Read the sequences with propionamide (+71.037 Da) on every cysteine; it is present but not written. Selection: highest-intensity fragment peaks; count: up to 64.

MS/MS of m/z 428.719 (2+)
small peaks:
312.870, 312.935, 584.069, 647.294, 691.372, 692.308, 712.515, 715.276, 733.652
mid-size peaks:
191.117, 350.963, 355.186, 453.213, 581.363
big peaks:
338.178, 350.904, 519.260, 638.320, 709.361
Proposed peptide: FAGKDYR
Conf.: good
Formula: C39H57N11O11 | Cleavages seen: 4 of 6 | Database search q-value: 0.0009 | Measured neutral mass: 855.423 Da | Order taken from the database: G3-K4, Y6-R7
What each peak is:
ion	m/z
y2	338.178
y3	453.213
y5	638.320
y6	709.361
y6^2	355.186
b5	519.260
a2	191.117

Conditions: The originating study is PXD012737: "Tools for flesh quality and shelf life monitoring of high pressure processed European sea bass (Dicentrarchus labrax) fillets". Source organism: Dicentrarchus labrax. Conditions of this sample: run type: pooled QC. enzyme=trypsin. The instrument in this experiment was TripleTOF 5600.